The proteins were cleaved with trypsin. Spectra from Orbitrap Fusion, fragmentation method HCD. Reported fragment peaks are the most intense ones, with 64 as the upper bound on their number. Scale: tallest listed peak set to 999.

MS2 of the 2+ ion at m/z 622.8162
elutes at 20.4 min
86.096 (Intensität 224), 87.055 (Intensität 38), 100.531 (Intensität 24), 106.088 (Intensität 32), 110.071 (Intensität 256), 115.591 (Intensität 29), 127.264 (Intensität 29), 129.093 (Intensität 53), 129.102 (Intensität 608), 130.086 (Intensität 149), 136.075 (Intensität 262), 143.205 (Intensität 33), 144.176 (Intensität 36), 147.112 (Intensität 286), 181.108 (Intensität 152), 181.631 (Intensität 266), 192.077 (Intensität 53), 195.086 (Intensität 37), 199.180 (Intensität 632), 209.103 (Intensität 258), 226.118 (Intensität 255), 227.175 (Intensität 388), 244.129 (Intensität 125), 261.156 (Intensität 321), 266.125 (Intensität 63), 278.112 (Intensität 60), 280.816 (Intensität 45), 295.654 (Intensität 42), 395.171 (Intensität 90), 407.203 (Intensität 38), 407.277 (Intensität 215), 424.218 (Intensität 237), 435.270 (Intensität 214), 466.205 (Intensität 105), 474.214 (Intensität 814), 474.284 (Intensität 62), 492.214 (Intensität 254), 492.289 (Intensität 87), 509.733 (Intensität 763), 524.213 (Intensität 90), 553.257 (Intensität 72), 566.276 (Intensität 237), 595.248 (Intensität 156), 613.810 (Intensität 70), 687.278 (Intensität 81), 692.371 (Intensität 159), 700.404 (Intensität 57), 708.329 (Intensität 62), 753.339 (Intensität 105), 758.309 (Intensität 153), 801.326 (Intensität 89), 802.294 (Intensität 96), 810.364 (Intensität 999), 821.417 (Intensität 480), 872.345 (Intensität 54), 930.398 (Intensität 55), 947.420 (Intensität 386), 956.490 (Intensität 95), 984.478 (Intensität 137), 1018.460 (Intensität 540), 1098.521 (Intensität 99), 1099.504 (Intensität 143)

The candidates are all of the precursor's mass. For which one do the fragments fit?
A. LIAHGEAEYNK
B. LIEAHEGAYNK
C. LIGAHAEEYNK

Option A. For the b and y ions, the match counts are 18 for A, 10 for B and 14 for C.

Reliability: very strong, 99%
Ion assignments: 810.364 = y7; 474.214 = y8^2; 509.733 = y9^2; 199.180 = a2; 129.102 = y1-H2O; 1018.460 = y9; 821.417 = b8; 227.175 = b2; 947.420 = y8; 261.156 = y2; 147.112 = y1; 136.075 = immonium Y; 209.103 = internal-AH; 110.071 = immonium H; 424.218 = y3; 566.276 = y10^2; 86.096 = immonium L/I; 407.277 = a4; 435.270 = b4; 692.371 = b7; 181.108 = internal-AH-CO; 130.086 = y1-NH3; 984.478 = b9; 244.129 = y2-NH3; 753.339 = y6; 1098.521 = b10; 492.289 = b5; 553.257 = y4; 613.810 = parent-H2O^2; 266.125 = internal-AHG; 474.284 = b5-H2O; 278.112 = internal-YN; 930.398 = y8-NH3; 87.055 = immonium N; 195.086 = internal-HG